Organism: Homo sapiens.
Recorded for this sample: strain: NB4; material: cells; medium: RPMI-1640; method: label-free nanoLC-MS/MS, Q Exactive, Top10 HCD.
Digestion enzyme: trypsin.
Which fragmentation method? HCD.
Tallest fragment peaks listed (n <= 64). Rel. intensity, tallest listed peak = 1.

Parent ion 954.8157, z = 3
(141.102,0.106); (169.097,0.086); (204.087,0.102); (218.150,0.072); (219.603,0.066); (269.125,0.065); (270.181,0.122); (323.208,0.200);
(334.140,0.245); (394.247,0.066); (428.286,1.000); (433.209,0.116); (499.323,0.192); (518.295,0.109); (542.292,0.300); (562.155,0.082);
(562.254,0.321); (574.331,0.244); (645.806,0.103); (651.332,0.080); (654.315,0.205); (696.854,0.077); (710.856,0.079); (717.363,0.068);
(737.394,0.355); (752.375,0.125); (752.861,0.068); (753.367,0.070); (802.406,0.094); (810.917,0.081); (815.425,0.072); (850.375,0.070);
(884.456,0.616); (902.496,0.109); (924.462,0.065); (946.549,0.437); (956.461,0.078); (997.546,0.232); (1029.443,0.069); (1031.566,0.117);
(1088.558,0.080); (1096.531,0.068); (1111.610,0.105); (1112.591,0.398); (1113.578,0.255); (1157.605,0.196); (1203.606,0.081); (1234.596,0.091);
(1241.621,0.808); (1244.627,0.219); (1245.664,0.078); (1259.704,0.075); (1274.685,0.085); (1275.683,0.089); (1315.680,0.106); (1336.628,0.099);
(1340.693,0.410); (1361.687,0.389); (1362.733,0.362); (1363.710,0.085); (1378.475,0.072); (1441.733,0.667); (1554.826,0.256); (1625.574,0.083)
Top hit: APPKPC[+57.0215]AGNQGTQITVEDLFYNIATR as its M+1 isotope 90%
Elemental formula: C125H197N35O40S; Monoisotopic mass: 2860.4178 Da; Share of listed intensity explained: 46%; Protein: DNA mismatch repair protein Mlh1 (MLH1, P40692); Residues: 137-162; Neutral mass: 2861.425 Da (M+1 peak)
Peak annotations:
(141.102,0.106) = a2+; (169.097,0.086) = b2+; (204.087,0.102) = ?; (218.150,0.072) = ?; (219.603,0.066) = ?; (269.125,0.065) = ?; (270.181,0.122) = ?; (323.208,0.200) = internal PPK;
(334.140,0.245) = ?; (394.247,0.066) = b4+; (428.286,1.000) = ?; (433.209,0.116) = ?; (499.323,0.192) = ?; (518.295,0.109) = ?; (542.292,0.300) = ?; (562.155,0.082) = ?;
(562.254,0.321) = ?; (574.331,0.244) = y5+; (645.806,0.103) = b13-NH3++; (651.332,0.080) = b6+; (654.315,0.205) = b13++; (696.854,0.077) = ?; (710.856,0.079) = b14++; (717.363,0.068) = ?;
(737.394,0.355) = y6+; (752.375,0.125) = b15-H2O++; (752.861,0.068) = b15-NH3++; (753.367,0.070) = b15-NH3++ isotope; (802.406,0.094) = b16-NH3++; (810.917,0.081) = b16++; (815.425,0.072) = ?; (850.375,0.070) = ?;
(884.456,0.616) = y7+; (902.496,0.109) = ?; (924.462,0.065) = ?; (946.549,0.437) = ?; (956.461,0.078) = ?; (997.546,0.232) = y8+; (1029.443,0.069) = ?; (1031.566,0.117) = ?;
(1088.558,0.080) = ?; (1096.531,0.068) = ?; (1111.610,0.105) = ?; (1112.591,0.398) = y9+; (1113.578,0.255) = ?; (1157.605,0.196) = ?; (1203.606,0.081) = ?; (1234.596,0.091) = y22++;
(1241.621,0.808) = y10+; (1244.627,0.219) = ?; (1245.664,0.078) = ?; (1259.704,0.075) = ?; (1274.685,0.085) = ?; (1275.683,0.089) = ?; (1315.680,0.106) = ?; (1336.628,0.099) = ?;
(1340.693,0.410) = y11+; (1361.687,0.389) = ?; (1362.733,0.362) = ?; (1363.710,0.085) = ?; (1378.475,0.072) = ?; (1441.733,0.667) = y12+; (1554.826,0.256) = y13+; (1625.574,0.083) = ?